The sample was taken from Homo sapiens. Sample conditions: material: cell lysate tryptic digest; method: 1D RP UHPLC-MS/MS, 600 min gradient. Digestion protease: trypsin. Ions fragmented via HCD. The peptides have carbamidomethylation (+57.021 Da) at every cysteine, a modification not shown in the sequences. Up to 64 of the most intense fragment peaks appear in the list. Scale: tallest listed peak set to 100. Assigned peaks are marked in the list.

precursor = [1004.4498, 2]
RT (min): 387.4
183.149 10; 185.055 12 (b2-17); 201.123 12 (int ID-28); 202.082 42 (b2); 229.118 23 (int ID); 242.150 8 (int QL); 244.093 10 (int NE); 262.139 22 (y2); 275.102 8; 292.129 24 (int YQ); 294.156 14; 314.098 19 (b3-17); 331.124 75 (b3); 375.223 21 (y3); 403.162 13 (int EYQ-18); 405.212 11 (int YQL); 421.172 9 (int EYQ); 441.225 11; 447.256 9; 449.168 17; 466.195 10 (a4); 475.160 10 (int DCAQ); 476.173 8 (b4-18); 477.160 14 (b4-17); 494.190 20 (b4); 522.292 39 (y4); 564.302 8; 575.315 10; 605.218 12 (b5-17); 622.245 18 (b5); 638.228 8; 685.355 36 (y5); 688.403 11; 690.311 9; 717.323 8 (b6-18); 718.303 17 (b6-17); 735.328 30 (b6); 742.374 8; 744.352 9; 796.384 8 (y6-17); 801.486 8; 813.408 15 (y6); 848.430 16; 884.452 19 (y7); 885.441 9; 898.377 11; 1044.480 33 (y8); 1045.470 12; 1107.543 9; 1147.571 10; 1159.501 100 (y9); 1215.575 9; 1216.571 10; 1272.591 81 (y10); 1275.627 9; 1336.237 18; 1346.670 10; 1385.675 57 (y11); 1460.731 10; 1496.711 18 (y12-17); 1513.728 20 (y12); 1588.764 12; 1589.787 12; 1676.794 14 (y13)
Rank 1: SNEYQLIDCAQYFLDK isolated at M+1
Certainty: 0.90
Modified residues: only the fixed ones | Explained intensity: 75% | Source protein: Guanine nucleotide-binding protein G(s) subunit alpha isoforms short (GNAS, P63092) | Taxon: Homo sapiens